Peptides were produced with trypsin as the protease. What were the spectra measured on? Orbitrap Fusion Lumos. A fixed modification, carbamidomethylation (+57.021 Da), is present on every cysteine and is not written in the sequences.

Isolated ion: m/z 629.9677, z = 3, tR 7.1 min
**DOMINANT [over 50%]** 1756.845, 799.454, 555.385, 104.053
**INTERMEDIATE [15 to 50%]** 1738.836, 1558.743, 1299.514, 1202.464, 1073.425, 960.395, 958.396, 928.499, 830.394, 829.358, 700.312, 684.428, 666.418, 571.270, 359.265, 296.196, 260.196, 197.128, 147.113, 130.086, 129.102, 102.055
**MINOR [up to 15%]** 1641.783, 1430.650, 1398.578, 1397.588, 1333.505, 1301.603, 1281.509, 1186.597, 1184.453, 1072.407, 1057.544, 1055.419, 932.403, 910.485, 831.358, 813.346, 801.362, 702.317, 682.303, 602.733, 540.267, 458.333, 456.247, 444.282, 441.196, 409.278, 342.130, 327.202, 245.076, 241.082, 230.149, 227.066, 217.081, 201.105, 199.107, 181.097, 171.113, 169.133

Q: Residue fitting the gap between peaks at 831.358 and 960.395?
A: Peak-to-peak difference 129.037; matches glutamate (E), residue mass 129.043.

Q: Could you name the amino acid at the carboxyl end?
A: It is lysine (K).

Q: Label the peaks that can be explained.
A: {"y5": 555.385, "y15": 1756.845, "immonium M": 104.053, "y7": 799.454, "y2": 260.196, "y15-H2O": 1738.836, "y1-H2O": 129.102, "y8": 928.499, "y3": 359.265, "y1": 147.113, "internal-PVV": 296.196, "immonium E": 102.055, "y13": 1558.743, "y6": 684.428, "internal-PTKED": 571.270, "internal-PTKEDE": 700.312, "y14++": 830.394, "y1-NH3": 130.086, "internal-PV": 197.128, "b8": 960.395, "y6-H2O": 666.418, "internal-PV-CO": 169.133, "y9": 1057.544, "b7": 831.358, "internal-ED": 245.076, "internal-PTK": 327.202, "y11": 1301.603, "b9-NH3": 1072.407, "internal-TK": 230.149, "internal-PTKE": 456.247, "y14-H2O": 1641.783, "b6": 702.317, "y12": 1430.650, "b7-H2O": 813.346, "internal-DEPV": 441.196, "a2": 201.105, "y8-H2O": 910.485, "internal-PT": 199.107, "internal-ED-CO": 217.081, "b11": 1333.505, "internal-PVVI": 409.278, "y4": 458.333, "internal-PT-H2O": 181.097, "internal-ED-H2O": 227.066, "internal-PT-CO": 171.113, "b10++": 602.733, "internal-DEP": 342.130, "a8": 932.403}

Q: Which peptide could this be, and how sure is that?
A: MPTKEDEEEDEPVVIK
Probability: 0.99